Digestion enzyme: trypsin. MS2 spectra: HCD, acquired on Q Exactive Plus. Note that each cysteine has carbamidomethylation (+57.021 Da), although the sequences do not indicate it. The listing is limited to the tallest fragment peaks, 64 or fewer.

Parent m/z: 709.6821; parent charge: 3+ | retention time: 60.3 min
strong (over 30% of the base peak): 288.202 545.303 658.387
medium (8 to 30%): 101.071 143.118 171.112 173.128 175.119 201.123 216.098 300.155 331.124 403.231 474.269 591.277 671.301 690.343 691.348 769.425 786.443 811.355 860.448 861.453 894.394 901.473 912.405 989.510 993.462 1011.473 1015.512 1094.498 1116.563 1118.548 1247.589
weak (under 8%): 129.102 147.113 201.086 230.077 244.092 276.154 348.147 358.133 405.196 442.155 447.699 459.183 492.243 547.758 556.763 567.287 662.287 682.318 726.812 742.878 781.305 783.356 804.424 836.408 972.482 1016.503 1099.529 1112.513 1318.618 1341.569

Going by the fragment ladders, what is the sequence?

Precursor m/z 709.6821, charge 3+, neutral mass 2126.024 Da.

y ions in order from the C-terminus, measured from water plus a proton (19.018):
y1 175.119: +156.101 = R
y2 288.202: +113.083 = L/I
y3 403.231: +115.029 = D
y4 474.269: +71.038 = A
y5 545.303: +71.034 = A
y6 658.387: +113.084 = L/I
y7 786.443: +128.056 = Q
y8 901.473: +115.030 = D
y9 1015.512: +114.039 = N
y10 1116.563: +101.051 = T
Remainder from the last y ion to MH+: 1010.47 = a gap of unknown composition

b ladder as read from the N-terminus, with a proton (1.007) as the base:
b2 201.123: +200.116 = a gap that could be L/I + S, or T + V
b ion 567.287: +366.164 = a gap of unknown composition
b ion 682.318: +115.031 = D
b ion 811.355: +129.037 = E
b ion 912.405: +101.050 = T
b ion 1011.473: +99.068 = V
b ion 1112.513: +101.040 = T

Result: <200.116><366.164>DETVTNDQLAADLR, incomplete where a mass is shown. Read L as L or I.

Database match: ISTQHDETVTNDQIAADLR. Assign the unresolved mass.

200.116 = IS (calculated 200.116)
366.164 = TQH (calculated 366.165)
Calculated mass 2126.024 Da; observed 2126.024 Da.

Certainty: 99%
Fragment ions:
- 101.071: imm(Q)
- 173.128: a2
- 175.119: y1
- 201.123: b2
- 216.098: internal TN
- 230.077: internal ND
- 244.092: internal DQ
- 288.202: y2
- 300.155: internal ADL
- 331.124: internal TND
- 358.133: internal NDQ
- 403.231: y3
- 447.699: b8-H2O++
- 459.183: internal TNDQ
- 474.269: y4
- 545.303: y5
- 547.758: b10-H2O++
- 556.763: b10++
- 567.287: b5
- 658.387: y6
- 662.287: b12-H2O++
- 671.301: b12++
- 682.318: b6
- 726.812: b13-NH3++
- 769.425: y7-NH3
- 783.356: b14-NH3++
- 786.443: y7
- 811.355: b7
- 894.394: b8-H2O
- 901.473: y8
- 912.405: b8
- 993.462: b9-H2O
- 1011.473: b9
- 1015.512: y9
- 1094.498: b10-H2O
- 1099.529: y10-NH3
- 1112.513: b10
- 1116.563: y10